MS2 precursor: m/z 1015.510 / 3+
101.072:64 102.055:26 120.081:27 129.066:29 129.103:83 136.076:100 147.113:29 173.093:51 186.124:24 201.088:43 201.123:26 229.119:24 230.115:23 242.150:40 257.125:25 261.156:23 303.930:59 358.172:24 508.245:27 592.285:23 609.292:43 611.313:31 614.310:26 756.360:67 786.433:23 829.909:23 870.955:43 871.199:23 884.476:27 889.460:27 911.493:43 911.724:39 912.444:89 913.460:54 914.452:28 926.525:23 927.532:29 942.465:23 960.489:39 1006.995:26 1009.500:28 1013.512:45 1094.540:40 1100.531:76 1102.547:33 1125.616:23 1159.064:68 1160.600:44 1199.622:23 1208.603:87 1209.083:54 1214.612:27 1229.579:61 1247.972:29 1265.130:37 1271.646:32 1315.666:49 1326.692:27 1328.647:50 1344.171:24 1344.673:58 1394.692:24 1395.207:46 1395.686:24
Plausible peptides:
- GAQTGTLVEEMVAVASGTAGGDDGGAAGRPLTK: fairly high
PTMs: none; Theoretical neutral mass: 3043.4880 Da; Matched intensity: 36%; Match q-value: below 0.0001; From protein: Anion exchange protein (Slc4a2, A0A0R4J101); Organism: Mus musculus; Stretches of unproven order: G1-A2, E10-V14, A15-A19, G21-D23, G24-T32
Peak labels:
101.07: a2
102.06: immonium E
129.07: b2
129.10: y1-H2O
147.11: y1
230.12: GTA internal
242.15: AVA internal
257.13: b3
358.17: b4
611.31: b7-H2O
829.91: y19(2+)
927.53: y10
1009.50: precursor-H2O(3+)
1094.54: y24(2+)
1159.06: y25(2+)
1208.60: y26(2+)
1214.61: y13
1265.13: y27(2+)
1271.65: y14
1315.67: y28(2+)
1344.17: y29(2+)
1344.67: y29(2+)+i
1394.69: y30(2+)

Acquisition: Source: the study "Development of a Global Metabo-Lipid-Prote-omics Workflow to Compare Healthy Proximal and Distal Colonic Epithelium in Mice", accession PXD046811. Source species: Mus musculus. Conditions of this sample: genotype: wild type; health: healthy. Enzyme used for proteolysis: trypsin. Run on Q Exactive HF-X, fragmented with HCD.